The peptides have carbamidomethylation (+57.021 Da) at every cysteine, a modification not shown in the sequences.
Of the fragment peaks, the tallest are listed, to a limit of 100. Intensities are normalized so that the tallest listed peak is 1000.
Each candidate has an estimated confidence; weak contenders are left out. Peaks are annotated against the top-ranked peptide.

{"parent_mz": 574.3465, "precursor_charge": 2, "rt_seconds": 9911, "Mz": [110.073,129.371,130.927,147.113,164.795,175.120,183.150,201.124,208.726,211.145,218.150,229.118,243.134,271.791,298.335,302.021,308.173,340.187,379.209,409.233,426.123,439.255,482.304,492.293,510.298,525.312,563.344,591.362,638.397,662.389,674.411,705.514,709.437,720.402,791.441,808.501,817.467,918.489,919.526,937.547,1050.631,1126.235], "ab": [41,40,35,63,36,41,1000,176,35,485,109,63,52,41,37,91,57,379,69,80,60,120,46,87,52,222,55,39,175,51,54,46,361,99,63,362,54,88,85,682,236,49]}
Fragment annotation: 147.113 y1 +K | 218.150 y2 +A | 525.312 y5 +GHL | 638.397 y6 +L | 709.437 y7 +A | 808.501 y8 +V | 937.547 y9 +E | 1050.631 y10 +L | 211.145 b2 +PL | 340.187 b3 +E | 439.255 b4 +V | 510.298 b5 +A | 409.233 b8 2+ +LGH | 201.124 y2-NH3 | 662.389 b7-H2O | 492.293 b10-H2O 2+ | 183.150 a2 | 229.118 internal EV | 243.134 internal LE | 308.173 internal LGH | 379.209 internal ALGH | 110.073 immonium H
Candidates:
#1 PLEVALGHLAK (confident, 99%)
PTMs: none
Error: +2.0 ppm
Intensity explained: 82%
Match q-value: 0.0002
Taxon: Homo sapiens
Specificity: one end was not made by the enzyme
Order not fixed by the main ion series: G7-H8

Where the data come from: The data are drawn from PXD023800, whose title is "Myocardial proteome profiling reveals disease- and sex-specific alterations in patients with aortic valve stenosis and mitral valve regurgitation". Derived from Homo sapiens. The sample: run type: pooled QC; method: Q Exactive HF-X, label-free data-dependent acquisition, unfractionated. Digestion enzyme: trypsin. Which fragmentation method? HCD.